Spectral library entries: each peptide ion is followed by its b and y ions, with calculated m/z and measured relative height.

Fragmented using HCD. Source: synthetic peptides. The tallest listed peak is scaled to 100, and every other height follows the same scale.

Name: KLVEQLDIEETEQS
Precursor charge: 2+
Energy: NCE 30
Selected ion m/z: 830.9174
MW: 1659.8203
|m/z|norm. int. %|ion|
|:---|:---|:---|
|106.0499|16|y1|
|234.1084|89|y2|
|341.2547|30|b3|
|363.1510|14|y3|
|470.2973|41|b4|
|534.8004|24|b9++|
|598.3559|24|b5|
|599.3217|21|b10++|
|649.8455|22|b11++|
|711.4399|42|b6|
|826.4669|88|b7|
|939.5510|100|b8|
|1068.5935|96|b9|
|1197.6361|51|b10|
|1298.6838|29|b11|
|1427.7264|25|b12|

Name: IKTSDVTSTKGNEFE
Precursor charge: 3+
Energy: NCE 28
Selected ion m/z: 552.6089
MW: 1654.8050
|m/z|norm. int. %|ion|
|:---|:---|:---|
|148.0604|100|y1|
|242.1863|15|b2|
|273.1501|2|b5++|
|295.1288|32|y2|
|322.6843|4|b6++|
|343.2340|4|b3|
|373.2082|8|b7++|
|430.2660|1|b4|
|545.2930|11|b5|
|616.8277|8|b12++|
|644.3614|19|b6|
|681.3490|77|b13++|
|723.3308|3|y6|
|745.4091|8|b7|
|754.8832|20|b14++|
|824.3785|4|y7|
|832.4411|2|b8|
|911.4105|9|y8|
|933.4888|3|b9|
|1012.4582|3|y9|

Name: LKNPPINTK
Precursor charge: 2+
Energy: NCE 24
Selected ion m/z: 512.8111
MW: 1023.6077
|m/z|norm. int. %|ion|
|:---|:---|:---|
|147.1128|2|y1|
|242.1863|52|b2|
|248.1605|2|y2|
|335.2001|2|y6++|
|356.2292|35|b3|
|362.2034|1|y3|
|392.2216|3|y7++|
|456.2691|18|y8++|
|572.3402|5|y5|
|669.3930|75|y6|
|783.4359|100|y7|

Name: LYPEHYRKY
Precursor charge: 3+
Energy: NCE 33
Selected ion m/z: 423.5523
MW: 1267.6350
|m/z|norm. int. %|ion|
|:---|:---|:---|
|182.0812|68|y1|
|277.1547|10|b2|
|310.1761|13|y2|
|383.7034|84|y5++|
|448.2247|10|y6++|
|466.2773|19|y3|
|496.7511|100|y7++|
|578.2827|13|y8++|
|629.3406|68|y4|
|766.3995|81|y5|
|895.4421|45|y6|
|992.4948|6|y7|

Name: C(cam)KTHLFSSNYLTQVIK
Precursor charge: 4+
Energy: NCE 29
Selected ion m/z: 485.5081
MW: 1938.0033
|m/z|norm. int. %|ion|
|:---|:---|:---|
|147.1128|20|y1|
|244.1656|2|y4++|
|260.1969|15|y2|
|264.1234|2|b4++|
|294.6894|5|y5++|
|320.6654|7|b5++|
|359.2653|13|y3|
|394.1996|7|b6++|
|437.7156|8|b7++|
|481.2317|22|b8++|
|487.3239|9|y4|
|527.2395|10|b4|
|538.2531|73|b9++|
|588.3715|100|y5|
|619.7848|38|b10++|
|640.3235|10|b5|
|701.4556|24|y6|
|787.3920|6|b6|
|864.5189|2|y7|
|1075.4989|10|b9|

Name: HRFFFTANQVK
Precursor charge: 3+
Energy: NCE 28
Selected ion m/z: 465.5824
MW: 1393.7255
|m/z|norm. int. %|ion|
|:---|:---|:---|
|147.1128|57|y1|
|147.5873|5|b2++|
|221.1215|13|b3++|
|246.1812|20|y2|
|280.1635|5|y5++|
|294.1673|17|b2|
|294.6557|42|b4++|
|330.6874|10|y6++|
|368.1899|52|b5++|
|374.2398|5|y3|
|418.7137|41|b6++|
|441.2357|13|b3|
|454.2323|49|b7++|
|488.2827|44|y4|
|511.2538|71|b8++|
|559.3198|96|y5|
|575.2831|54|b9++|
|588.3041|71|b4|
|624.8173|6|b10++|
|629.3406|15|y10++|
|660.3675|100|y6|
|735.3726|39|b5|
|807.4359|20|y7|
|836.4202|11|b6|
|907.4573|22|b7|
|1021.5002|20|b8|
|1149.5588|8|b9|

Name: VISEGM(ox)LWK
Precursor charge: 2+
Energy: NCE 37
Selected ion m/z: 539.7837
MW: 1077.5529
|m/z|norm. int. %|ion|
|:---|:---|:---|
|147.1128|20|y1|
|213.1598|57|b2|
|333.1921|88|y2|
|446.2762|34|y3|
|593.3116|5|y4|
|650.3331|34|y5|
|779.3756|12|y6|
|866.4077|100|y7|
|979.4918|11|y8|